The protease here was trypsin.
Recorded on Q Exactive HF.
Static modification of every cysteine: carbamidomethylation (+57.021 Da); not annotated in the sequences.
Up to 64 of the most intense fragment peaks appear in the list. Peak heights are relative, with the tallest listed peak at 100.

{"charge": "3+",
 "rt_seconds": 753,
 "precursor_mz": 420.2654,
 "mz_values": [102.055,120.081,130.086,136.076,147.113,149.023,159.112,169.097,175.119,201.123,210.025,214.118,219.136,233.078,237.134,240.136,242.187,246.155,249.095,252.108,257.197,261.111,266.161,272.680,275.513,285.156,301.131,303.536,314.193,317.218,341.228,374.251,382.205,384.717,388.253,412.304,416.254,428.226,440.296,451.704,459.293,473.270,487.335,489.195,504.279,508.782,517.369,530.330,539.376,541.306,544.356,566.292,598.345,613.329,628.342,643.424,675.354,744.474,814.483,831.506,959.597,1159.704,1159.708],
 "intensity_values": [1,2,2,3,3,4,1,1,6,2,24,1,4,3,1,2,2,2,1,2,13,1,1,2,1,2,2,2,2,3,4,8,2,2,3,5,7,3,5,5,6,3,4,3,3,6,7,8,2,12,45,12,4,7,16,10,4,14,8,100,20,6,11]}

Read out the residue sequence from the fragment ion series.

The 3+ precursor at m/z 420.2654 corresponds to a neutral mass of 1257.774 Da.

y ladder from the C-terminus, baseline water + proton = 19.018:
y1 175.119: +156.101 = R
y2 246.155: +71.036 = A
y3 374.251: +128.096 = K
y4 487.335: +113.084 = L/I
y5 544.356: +57.021 = G
y6 643.424: +99.068 = V
y7 744.474: +101.050 = T
y8 831.506: +87.032 = S
y9 959.597: +128.091 = K
y11 1159.708: +200.111 = a gap (could be L/I + S, or T + V, in either order)
From the final y ion to the whole peptide (MH+): 99.07 = V

So far the sequence reads V[200.111 Da]KSTVGLKAR, with masses in place of the unread parts. I and L are not distinguished.

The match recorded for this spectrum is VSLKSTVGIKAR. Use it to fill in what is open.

200.111 = SL (calculated 200.116)
Whole peptide: calculated 1257.777 Da, measured 1257.774.

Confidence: 0.99
Identified fragments:
m/z 175.12: y1
m/z 246.16: y2
m/z 374.25: y3
m/z 487.34: y4
m/z 544.36: y5
m/z 272.68: y5²⁺
m/z 643.42: y6
m/z 744.47: y7
m/z 831.51: y8
m/z 416.25: y8²⁺
m/z 959.60: y9
m/z 1159.71: y11
m/z 814.48: y8-NH3
m/z 169.10: b2-H2O
m/z 159.11: a2
m/z 201.12: int SL
m/z 242.19: int LK